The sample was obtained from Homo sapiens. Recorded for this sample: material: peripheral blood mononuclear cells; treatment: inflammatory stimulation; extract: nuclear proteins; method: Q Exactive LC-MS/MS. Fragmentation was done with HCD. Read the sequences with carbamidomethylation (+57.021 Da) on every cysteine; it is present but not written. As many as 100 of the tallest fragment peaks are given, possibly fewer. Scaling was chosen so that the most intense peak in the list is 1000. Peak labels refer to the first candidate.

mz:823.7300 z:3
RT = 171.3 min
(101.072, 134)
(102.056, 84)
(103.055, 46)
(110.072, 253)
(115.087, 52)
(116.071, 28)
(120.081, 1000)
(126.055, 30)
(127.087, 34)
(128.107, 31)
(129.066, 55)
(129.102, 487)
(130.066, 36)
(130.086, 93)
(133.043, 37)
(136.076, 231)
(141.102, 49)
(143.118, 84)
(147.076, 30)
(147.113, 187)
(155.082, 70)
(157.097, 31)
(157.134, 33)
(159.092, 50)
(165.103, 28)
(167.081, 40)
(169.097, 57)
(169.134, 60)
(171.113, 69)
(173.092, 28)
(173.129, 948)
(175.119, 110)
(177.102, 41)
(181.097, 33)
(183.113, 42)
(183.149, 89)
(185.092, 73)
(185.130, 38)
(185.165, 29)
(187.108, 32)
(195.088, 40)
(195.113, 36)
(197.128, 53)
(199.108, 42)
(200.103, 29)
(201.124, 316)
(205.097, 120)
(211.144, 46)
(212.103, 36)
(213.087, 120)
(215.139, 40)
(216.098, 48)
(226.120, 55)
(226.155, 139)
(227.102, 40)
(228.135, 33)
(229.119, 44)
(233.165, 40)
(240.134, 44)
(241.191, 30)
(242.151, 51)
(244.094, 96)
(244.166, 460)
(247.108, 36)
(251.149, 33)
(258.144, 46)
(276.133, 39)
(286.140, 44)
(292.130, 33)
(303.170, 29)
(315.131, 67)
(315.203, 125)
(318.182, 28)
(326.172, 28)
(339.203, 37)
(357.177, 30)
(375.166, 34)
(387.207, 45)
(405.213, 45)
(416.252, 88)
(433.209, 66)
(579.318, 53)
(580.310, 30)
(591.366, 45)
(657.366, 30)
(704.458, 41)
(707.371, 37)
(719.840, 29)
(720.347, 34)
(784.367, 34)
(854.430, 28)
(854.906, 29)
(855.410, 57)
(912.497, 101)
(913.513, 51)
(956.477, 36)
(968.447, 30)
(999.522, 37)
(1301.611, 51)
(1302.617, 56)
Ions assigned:
* 147.113 = y1+
* 244.166 = y2+
* 315.203 = y3+
* 416.252 = y4+
* 579.318 = y5+
* 707.371 = y6+
* 1301.611 = y11+
* 719.840 = y12++
* 854.906 = y16++
* 201.124 = b2+
* 405.213 = b4+
* 129.102 = y1-H2O+
* 130.086 = y1-NH3+
* 226.155 = y2-H2O+
* 183.113 = b2-H2O+
* 387.207 = b4-H2O+
* 956.477 = b10-H2O+
* 173.129 = a2+
* 129.066 = internal AG
* 141.102 = internal AP-CO
* 143.118 = internal GL-CO
* 155.082 = internal TA-H2O
* 169.097 = internal AP
* 171.113 = internal GL
* 173.092 = internal TA
* 177.102 = internal FG-CO
* 195.088 = internal GH
* 200.103 = internal QA
* 205.097 = internal FG
* 216.098 = internal DQ-CO
* 229.119 = internal LD
* 244.094 = internal DQ
* 276.133 = internal FQ
* 286.140 = internal GLD
* 292.130 = internal QY
* 315.131 = internal DQA
* 318.182 = internal LFG
* 357.177 = internal LDQ
* 433.209 = internal FGLD
* 101.072 = Imm-Q
* 102.056 = Imm-E
* 110.072 = Imm-H
* 120.081 = Imm-F
* 136.076 = Imm-Y
* 720.347 = y12++ 13C
* 855.410 = y16++ 13C
* 1302.617 = y11+ 13C
Matches: {"SLFGLDQAAAGHGNEFFQYTAPK": 0.98}
Mods: none
Formula: C113H161N29O34
Theoretical neutral mass: 2468.1761 Da
Explained intensity: 73%